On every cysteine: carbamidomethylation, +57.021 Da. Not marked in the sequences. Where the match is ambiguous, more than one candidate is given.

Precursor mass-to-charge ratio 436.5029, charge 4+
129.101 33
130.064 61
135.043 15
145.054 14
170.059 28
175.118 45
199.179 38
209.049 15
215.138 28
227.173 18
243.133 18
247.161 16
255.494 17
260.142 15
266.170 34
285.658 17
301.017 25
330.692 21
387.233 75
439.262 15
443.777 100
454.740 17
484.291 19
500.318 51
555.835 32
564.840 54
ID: MKLNGAEILLESLRR
Probability correct: 99%
Also possible: none
Mods: none
Elemental formula: C75H135N23O22S
Bonds covered: 8 of 14
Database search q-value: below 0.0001
Source protein: Acetolactate synthase (ilvI, A0A0K2G8J7)
Observed mass: 1741.982 Da
Annotated peaks:
- 175.118: y1
- 199.179: internal-IL-CO
- 215.138: internal-EI-CO
- 227.173: internal-IL
- 243.133: internal-EI
- 260.142: b2
- 266.170: y4^2
- 330.692: y5^2
- 387.233: y6^2
- 443.777: y7^2
- 500.318: y8^2
- 555.835: y9-H2O^2
- 564.840: y9^2

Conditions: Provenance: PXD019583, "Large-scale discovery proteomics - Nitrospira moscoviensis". Material from Nitrospira moscoviensis was analysed. Recorded for this sample: run type: fraction series; strain: M-1; genome: NZ_CP011801.1; material: cells; medium: NOB mineral salts medium with nitrite; setting: membrane bioreactor, steady state; extract: soluble protein fraction, high pH reversed-phase fractionated; fraction: high pH fraction 8. Digestion enzyme: trypsin. Which instrument? Q Exactive.